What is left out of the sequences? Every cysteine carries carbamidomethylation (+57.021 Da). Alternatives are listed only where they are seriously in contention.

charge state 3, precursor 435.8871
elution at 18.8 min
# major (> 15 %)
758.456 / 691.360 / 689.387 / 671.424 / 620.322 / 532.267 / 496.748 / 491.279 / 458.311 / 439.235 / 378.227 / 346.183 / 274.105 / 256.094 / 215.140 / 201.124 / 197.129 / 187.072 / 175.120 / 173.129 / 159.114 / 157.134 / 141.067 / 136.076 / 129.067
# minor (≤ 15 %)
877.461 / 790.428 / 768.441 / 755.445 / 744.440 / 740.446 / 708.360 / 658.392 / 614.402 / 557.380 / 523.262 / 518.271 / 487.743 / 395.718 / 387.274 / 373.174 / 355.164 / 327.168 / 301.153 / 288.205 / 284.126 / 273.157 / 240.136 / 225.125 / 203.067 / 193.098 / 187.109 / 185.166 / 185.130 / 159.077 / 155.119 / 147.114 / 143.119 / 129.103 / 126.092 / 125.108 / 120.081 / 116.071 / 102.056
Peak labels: 175.120 y1, 491.279 y4, 620.322 y5, 691.360 y6, 346.183 y6(2+), 790.428 y7, 395.718 y7(2+), 877.461 y8, 439.235 y8(2+), 496.748 y9(2+), 532.267 y10(2+), 487.743 y9-H2O(2+), 523.262 y10-H2O(2+), 225.125 b2-H2O, 102.056 a1, 215.140 a2, 256.094 int(ADS-H2O), 274.105 int(ADS), 373.174 int(ADSV)
Putative peptide: EIADSVAEGMKR (confidence 0.99)
Chemical formula: C53H92N16O20S
Precursor error: +0.0 ppm
Bonds covered: 8 of 11
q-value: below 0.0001
Observed mass: 1304.639 Da

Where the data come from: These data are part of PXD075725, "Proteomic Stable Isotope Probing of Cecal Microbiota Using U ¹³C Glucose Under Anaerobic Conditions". Sample details: organism: mouse cecal microbiota; treatment: 100% U-13C glucose labelling; medium: deoxygenated M9 medium with 0.3 g/L sodium thioglycolate; setting: anaerobic incubation. The digest was prepared with trypsin. For these measurements the instrument was Orbitrap Fusion Lumos and fragmentation was done by HCD.